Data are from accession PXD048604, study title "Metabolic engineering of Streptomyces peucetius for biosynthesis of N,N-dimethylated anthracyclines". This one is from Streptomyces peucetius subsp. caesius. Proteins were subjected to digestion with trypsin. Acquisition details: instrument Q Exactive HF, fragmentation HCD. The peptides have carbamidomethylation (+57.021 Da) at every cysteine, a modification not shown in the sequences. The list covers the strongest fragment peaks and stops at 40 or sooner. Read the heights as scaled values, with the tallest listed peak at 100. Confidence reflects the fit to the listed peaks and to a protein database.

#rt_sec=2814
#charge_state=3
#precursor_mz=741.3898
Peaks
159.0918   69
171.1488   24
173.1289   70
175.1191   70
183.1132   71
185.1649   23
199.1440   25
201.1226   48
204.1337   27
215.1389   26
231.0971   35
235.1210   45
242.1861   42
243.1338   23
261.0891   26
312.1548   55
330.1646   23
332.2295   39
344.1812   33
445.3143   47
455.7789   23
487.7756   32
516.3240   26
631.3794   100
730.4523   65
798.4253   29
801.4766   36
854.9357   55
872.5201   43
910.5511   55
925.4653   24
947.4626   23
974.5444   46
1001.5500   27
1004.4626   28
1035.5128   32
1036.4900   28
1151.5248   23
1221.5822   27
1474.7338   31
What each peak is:
  204.1337 y2 +GK
  332.2295 y3 +K
  445.3143 y4 +L
  631.3794 y6 +GE
  730.4523 y7 +V
  801.4766 y8 +A
  872.5201 y9 +A
  1001.5500 y10 +E
  1474.7338 y14
  854.9357 y16(2+) +PH
  201.1226 b2 +VT
  330.1646 b3 +E
  1035.5128 b10
  1221.5822 b11 +W
  183.1132 b2-H2O
  312.1548 b3-H2O
  173.1289 a2
  215.1389 int EL-CO
  231.0971 int TE
  242.1861 int LK
  243.1338 int EL
  344.1812 int TEL
  159.0918 imm. W
Putative peptide: VTELAPHSEAWEAAVGELKGK
Confidence: very high
Alternatives: n/a
PTMs: none; Precursor error: +4.3 ppm; Intensity explained: 65%; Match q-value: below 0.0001; Precursor neutral mass: 2221.148 Da; Order taken from the database: V1-T2, L4-A5, P6-H7, S8-A10, G16-E17, G20-K21